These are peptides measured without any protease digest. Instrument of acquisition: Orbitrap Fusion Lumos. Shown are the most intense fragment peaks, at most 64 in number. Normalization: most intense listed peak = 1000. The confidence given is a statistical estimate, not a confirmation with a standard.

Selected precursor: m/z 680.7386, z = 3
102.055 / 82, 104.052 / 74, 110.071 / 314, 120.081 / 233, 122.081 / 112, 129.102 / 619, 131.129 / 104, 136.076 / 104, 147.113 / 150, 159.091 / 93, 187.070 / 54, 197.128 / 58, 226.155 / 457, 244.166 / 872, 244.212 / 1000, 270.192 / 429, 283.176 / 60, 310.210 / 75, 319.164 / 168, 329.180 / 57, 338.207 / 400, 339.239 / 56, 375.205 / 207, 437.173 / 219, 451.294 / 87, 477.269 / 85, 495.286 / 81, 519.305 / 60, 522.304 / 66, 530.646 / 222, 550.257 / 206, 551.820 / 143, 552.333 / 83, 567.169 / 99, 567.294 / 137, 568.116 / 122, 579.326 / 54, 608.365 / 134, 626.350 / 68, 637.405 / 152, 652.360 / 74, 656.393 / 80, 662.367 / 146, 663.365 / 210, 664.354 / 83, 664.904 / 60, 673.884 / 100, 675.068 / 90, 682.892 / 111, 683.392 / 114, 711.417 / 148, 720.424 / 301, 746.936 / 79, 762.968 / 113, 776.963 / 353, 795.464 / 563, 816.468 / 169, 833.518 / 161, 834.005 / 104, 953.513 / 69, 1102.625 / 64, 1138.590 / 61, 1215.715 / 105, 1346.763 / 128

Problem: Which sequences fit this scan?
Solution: [Gln->pyro-Glu]-QLLLPKLINAHSQIIMPK, almost certain, 99%

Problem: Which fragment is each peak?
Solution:
244.166	y2
129.102	y1-H2O
795.464	y14^2
226.155	y2-H2O
338.207	b3
776.963	b14^2
110.071	imm(H)
720.424	b13^2
375.205	y3
816.468	y7
833.518	b15^2
637.405	internal-PKLINA
147.113	y1
711.417	b13-H2O^2
1346.763	y12-H2O
683.392	y12^2 13C
682.892	y12^2
673.884	y12-H2O^2
675.068	p-NH3^3
451.294	b4
477.269	y8^2
656.393	b12^2
746.936	y13^2
310.210	a3
104.052	imm(M)
953.513	y8
626.350	y11^2
1138.590	y10
197.128	a2
329.180	internal-SQI
339.239	internal-LPK

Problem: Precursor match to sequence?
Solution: Error in ppm: -1.3 (calculated m/z 680.7395).

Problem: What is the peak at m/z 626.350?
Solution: At m/z 626.350 the ion is y11^2, which denotes the last 11 residues (INAHSQIIMPK), charge 2+.

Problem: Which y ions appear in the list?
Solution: y1, y2, y3, y7, y8, y10, y11, y12, y13 and y14.